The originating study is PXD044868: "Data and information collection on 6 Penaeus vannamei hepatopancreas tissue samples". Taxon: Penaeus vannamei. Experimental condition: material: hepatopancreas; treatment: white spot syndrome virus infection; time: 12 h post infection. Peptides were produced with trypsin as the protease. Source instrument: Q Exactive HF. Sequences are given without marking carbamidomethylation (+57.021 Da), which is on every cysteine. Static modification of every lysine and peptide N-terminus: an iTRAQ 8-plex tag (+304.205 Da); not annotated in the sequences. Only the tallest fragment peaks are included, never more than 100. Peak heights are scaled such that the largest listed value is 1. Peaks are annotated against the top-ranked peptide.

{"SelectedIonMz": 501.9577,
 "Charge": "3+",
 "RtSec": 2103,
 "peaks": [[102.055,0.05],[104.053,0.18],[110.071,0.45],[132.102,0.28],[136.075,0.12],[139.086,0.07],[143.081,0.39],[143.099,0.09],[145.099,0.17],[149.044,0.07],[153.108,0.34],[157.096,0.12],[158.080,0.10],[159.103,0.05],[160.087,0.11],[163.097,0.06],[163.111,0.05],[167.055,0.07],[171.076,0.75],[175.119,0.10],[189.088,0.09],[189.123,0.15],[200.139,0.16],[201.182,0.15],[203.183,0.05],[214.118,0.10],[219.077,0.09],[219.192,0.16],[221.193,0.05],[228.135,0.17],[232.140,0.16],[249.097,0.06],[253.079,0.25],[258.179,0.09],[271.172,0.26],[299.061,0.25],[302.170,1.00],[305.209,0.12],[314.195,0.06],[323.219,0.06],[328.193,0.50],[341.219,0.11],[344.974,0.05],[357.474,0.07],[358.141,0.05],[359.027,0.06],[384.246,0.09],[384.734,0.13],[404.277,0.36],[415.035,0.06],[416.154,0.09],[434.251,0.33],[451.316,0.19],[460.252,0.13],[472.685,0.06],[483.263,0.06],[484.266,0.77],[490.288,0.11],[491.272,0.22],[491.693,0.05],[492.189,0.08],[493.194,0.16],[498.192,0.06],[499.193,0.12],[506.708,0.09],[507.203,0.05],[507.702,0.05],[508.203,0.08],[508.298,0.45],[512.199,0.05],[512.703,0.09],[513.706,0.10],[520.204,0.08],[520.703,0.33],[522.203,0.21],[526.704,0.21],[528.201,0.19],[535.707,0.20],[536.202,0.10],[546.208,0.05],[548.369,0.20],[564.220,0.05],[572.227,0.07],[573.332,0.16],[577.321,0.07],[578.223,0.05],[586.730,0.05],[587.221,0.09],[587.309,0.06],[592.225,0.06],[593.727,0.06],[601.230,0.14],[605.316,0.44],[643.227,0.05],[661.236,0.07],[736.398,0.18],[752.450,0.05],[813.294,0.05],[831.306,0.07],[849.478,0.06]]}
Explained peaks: y1+ +R 175.119; y2+ +G 232.140; y4+ +VE 460.252; y5+ +L 573.332; y6+ +Y 736.398; y7+ +L 849.478; b1+ +V 404.277; b2++ +H 271.172; b3++ +N 328.193; b4++ +L 384.734; immonium E 102.055; immonium H 110.071; immonium Y 136.075; whole tag 305.209
Proposed sequence: VHNLYLVEGR (99%)
Theoretical neutral mass: 1502.8512 Da
Precursor error: +0.0 ppm
Matched intensity: 18%
Bonds covered: 8 of 9
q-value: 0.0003
Taxon: Penaeus vannamei